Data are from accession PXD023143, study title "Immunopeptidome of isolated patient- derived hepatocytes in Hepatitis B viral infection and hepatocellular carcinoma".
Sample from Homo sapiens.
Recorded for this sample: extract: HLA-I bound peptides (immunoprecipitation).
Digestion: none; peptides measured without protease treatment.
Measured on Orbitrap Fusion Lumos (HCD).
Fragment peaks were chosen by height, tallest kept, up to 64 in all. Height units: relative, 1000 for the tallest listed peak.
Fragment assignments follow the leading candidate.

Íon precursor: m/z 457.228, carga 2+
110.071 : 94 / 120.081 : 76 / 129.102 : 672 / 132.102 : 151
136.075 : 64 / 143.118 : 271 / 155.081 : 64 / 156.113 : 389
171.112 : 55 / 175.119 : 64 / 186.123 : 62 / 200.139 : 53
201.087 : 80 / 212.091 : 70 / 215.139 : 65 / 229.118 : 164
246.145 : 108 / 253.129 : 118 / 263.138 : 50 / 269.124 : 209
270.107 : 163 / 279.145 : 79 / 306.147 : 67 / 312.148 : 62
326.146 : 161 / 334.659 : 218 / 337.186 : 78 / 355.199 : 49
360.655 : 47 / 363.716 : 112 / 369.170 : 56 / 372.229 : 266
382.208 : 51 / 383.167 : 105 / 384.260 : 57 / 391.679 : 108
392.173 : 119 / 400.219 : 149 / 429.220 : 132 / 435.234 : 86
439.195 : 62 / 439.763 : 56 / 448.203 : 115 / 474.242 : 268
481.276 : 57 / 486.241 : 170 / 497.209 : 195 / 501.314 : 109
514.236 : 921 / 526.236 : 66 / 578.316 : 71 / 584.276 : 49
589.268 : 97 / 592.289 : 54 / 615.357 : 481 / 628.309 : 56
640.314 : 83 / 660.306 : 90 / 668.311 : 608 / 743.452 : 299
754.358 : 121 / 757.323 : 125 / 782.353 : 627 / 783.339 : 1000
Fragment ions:
mz,ion
132.10,y1 +I
246.15,y2 +N
400.22,y4 +PG
514.24,b5
306.15,b6++ +P
668.31,b7 +G
334.66,b7++
782.35,b8 +N
391.68,b8++
229.12,y2-NH3
382.21,y4-H2O
326.15,b3-NH3
383.17,b4-NH3
497.21,b5-NH3
486.24,a5
640.31,a7
754.36,a8
269.12,int. GNP
Rank 1: ADRGNPGNI, 98%
Modified residues: none | Calculated monoisotopic mass: 912.4413 Da | Intensity explained: 39% | Cleavages seen: 4 of 8 | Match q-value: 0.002 | Protein match: 3-ketoacyl-CoA thiolase, peroxisomal (ACAA1, P09110) | Residues: 156-164 | Protein's organism: Homo sapiens | Neutral mass: 912.441 Da